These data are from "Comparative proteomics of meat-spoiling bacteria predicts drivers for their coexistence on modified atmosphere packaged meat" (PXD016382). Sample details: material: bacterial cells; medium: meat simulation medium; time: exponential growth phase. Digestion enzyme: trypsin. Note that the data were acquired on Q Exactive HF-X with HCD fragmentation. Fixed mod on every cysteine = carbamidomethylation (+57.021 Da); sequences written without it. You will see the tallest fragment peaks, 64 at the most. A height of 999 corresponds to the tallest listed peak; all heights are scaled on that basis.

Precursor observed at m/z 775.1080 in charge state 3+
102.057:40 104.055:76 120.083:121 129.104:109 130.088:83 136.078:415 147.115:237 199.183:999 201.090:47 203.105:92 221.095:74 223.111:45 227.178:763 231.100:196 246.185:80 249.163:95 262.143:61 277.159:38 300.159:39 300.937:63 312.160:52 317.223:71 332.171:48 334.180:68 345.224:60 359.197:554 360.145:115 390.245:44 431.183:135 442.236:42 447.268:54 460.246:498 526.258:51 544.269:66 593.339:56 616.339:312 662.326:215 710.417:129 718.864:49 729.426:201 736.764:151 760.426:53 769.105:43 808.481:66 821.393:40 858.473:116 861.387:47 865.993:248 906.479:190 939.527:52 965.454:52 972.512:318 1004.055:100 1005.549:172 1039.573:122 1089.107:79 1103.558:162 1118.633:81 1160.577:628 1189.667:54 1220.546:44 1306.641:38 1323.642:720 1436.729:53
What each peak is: {"147.115": "y1", "246.185": "y2", "317.223": "y3", "593.339": "y5", "736.764": "y21^3", "710.417": "b14^2", "808.481": "b16^2", "865.993": "b17^2", "939.527": "b18^2", "1004.055": "b19^2", "1039.573": "b20^2", "1089.107": "b21^2", "129.104": "y1-H2O", "130.088": "y1-NH3", "334.180": "b6-NH3^2", "769.105": "prec-H2O^3", "102.057": "Imm-E", "120.083": "Imm-F"}
Sequence: DRTPITVRPGALAAPVDFEAVK, 0.90
Mods: none
Formula: C104H171N29O31
Monoisotopic mass: 2322.2696 Da
Precursor error: +14.0 ppm
Cleavages seen: 8 of 21
From protein: Pyruvate carboxylase (CKN69_11185, A0A7Z8CXJ8)
Protein's organism: Carnobacterium divergens
Likely co-fragmented peptide: ILYGMNELGVTPDK/2 at m/z 775.41, with b2 227.178, y2 262.143, y3 359.197, b3 390.245, b4 447.268, y4 460.246, y6 616.339, y7 729.426, b7 821.393, y8 858.473, y9 972.512, y10 1103.558, y11 1160.577, y12 1323.642, y13 1436.729